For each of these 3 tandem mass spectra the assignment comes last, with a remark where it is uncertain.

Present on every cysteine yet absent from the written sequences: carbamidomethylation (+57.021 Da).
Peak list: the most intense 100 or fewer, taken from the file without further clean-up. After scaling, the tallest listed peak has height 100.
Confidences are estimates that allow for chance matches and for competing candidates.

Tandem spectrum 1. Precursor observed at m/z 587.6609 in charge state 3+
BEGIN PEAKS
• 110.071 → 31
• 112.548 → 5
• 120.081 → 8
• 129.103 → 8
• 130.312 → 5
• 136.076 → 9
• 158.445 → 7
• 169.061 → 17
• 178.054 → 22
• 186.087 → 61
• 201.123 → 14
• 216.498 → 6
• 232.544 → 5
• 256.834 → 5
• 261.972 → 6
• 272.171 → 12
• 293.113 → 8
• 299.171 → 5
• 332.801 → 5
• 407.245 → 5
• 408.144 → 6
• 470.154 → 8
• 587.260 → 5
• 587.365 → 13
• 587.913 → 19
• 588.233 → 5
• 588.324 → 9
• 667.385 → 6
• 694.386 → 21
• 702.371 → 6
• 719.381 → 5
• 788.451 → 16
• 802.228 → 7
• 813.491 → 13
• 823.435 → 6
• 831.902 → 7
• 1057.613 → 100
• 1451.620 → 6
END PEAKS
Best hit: GQIEYIPFPDKLKGR - very likely, 90%
Interpreted peaks:
120.081  Imm-F
136.076  Imm-Y
169.061  b2-NH3
186.087  b2
293.113  EY internal
299.171  b3
667.385  y11++
788.451  y13++
813.491  y7
1057.613  y9

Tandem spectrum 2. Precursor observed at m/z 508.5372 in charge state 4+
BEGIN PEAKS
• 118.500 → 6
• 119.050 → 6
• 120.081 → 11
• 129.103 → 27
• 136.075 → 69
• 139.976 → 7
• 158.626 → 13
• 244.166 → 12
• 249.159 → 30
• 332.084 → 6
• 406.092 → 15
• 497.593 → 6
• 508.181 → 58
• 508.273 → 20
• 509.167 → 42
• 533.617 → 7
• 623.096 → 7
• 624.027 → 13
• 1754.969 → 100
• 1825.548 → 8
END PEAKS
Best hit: YIGNIKLFASHSTIELPK - toss-up, 60%
Interpreted peaks:
120.081  Imm-F
129.103  y1-H2O
136.075  Imm-Y
244.166  y2
249.159  a2
1754.969  y16

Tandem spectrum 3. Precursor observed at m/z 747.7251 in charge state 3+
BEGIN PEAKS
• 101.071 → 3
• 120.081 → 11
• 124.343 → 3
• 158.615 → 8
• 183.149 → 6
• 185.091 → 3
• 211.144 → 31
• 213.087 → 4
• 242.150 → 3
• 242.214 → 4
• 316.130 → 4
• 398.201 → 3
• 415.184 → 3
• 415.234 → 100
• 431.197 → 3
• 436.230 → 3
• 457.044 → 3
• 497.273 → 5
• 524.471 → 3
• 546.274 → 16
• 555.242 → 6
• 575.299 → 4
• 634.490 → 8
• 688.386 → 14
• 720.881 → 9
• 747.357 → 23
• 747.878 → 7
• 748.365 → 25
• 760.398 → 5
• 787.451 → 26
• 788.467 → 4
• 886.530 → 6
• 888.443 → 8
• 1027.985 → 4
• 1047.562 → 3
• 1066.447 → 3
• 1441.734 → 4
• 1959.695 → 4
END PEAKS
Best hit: SVQTVTGQPDVDQVVLDEAIK - very likely, 90%
Interpreted peaks:
101.071  Imm-Q
398.201  b4-H2O
497.273  b5-H2O
555.242  PDVDQ internal
575.299  y5
688.386  y6
720.881  y13++
787.451  y7
886.530  y8

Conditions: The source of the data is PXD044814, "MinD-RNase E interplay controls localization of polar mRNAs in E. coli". The sample was prepared from Escherichia coli. Digestion protease: trypsin. The instrument was Q Exactive Plus. Fragment peaks have been charge-reduced to 1+ wherever their charge could be determined.